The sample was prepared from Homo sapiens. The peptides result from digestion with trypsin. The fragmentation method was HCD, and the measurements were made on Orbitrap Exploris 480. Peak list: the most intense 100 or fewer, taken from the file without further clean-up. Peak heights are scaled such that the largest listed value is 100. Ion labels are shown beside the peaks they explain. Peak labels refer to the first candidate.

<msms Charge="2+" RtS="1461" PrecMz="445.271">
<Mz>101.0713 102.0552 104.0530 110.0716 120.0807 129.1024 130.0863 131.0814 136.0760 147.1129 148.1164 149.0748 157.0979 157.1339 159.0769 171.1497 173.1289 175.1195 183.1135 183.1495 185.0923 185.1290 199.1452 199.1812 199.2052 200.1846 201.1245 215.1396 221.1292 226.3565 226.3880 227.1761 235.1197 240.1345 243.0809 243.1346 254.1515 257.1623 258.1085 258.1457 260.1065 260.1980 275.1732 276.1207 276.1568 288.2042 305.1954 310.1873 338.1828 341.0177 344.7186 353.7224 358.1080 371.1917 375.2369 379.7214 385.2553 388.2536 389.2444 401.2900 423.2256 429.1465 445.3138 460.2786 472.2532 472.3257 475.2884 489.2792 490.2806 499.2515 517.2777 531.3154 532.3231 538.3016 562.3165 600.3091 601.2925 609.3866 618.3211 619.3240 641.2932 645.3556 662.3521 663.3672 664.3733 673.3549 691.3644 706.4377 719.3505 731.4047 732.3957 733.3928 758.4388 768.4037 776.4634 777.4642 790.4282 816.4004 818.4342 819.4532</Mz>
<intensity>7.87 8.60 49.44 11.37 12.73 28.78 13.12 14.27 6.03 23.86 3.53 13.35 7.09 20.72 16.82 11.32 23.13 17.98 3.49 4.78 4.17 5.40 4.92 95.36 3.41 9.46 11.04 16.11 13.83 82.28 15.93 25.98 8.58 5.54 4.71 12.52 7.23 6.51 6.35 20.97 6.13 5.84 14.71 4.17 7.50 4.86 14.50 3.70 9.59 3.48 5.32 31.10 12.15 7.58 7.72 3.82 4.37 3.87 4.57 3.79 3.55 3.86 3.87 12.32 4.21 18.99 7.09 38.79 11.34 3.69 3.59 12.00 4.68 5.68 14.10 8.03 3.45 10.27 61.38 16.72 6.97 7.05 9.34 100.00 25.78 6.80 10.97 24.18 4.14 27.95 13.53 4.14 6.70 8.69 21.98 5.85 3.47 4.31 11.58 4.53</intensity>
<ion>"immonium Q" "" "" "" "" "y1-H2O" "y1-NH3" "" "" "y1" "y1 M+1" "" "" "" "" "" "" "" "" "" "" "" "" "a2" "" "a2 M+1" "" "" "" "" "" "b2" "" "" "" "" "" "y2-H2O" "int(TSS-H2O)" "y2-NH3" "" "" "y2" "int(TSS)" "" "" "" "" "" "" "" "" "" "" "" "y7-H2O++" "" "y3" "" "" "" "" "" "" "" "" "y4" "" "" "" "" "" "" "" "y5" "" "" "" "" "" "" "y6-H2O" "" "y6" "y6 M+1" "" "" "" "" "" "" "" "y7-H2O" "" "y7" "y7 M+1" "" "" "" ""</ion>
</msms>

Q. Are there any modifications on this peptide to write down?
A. No, none to report.

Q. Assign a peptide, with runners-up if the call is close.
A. LLTSSLQK
Est. probability: 99%
Next best: none in contention
Another precursor seems to contribute: ASLENSLR [z=2] - b2 159.0769, y1 175.1195, y2 288.2042, y3 375.2369, y4 489.2792, y5 618.3211, y6 731.4047, y7 818.4342